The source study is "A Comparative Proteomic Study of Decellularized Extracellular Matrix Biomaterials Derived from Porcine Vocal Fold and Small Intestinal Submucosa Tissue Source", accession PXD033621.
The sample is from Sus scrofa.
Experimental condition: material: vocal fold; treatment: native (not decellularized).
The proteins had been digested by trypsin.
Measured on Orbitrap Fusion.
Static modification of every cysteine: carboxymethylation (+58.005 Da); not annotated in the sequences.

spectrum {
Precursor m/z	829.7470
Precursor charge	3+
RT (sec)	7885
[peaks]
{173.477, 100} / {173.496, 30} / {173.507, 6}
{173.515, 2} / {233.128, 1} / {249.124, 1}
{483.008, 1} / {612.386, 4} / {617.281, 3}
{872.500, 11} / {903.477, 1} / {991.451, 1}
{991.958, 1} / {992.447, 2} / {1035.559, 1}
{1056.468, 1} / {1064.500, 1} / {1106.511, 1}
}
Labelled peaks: y7 at 872.50, y5 at 612.39, y8 at 1035.56, b9 at 1064.50, b8 at 903.48
Rank 1: EGLVLEYVCPSGFYPYPVQIR (0.90)
PTMs: only the fixed ones; Elemental formula: C117H171N25O33S; Explained intensity: 11%; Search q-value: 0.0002; Neutral mass: 2486.219 Da; Residues whose order the peaks leave open: E1-V8, P10-F13, P15-Y16, P17-R21